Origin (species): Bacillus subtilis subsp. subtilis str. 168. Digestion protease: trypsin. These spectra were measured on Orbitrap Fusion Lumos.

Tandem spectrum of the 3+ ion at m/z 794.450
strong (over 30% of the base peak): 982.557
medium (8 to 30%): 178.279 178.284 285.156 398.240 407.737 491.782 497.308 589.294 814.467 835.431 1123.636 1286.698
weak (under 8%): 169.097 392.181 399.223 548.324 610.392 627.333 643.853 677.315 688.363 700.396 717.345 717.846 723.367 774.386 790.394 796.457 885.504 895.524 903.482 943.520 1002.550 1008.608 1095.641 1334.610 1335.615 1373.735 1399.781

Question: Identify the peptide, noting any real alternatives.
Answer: GVQLVLDAVLDYLPAPTDVAAIK, 99%

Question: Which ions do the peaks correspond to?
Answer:
ion	m/z
int PA	169.10
b3	285.16
int LDY	392.18
b4	398.24
y8-NH3++	399.22
y8++	407.74
y10++	491.78
b5	497.31
y11++	548.32
b6	610.39
b8	796.46
y8	814.47
y9	885.50
b9	895.52
y10	982.56
b10	1008.61
y11	1095.64
b11	1123.64
b12	1286.70
y13	1373.74
b13	1399.78

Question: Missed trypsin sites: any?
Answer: There are none.

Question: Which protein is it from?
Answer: Elongation factor G (fusA, P80868), residues 266 to 288.

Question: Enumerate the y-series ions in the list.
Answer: y8, y9, y10, y11 and y13.

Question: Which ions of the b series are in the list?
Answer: b3, b4, b5, b6, b8, b9, b10, b11, b12 and b13.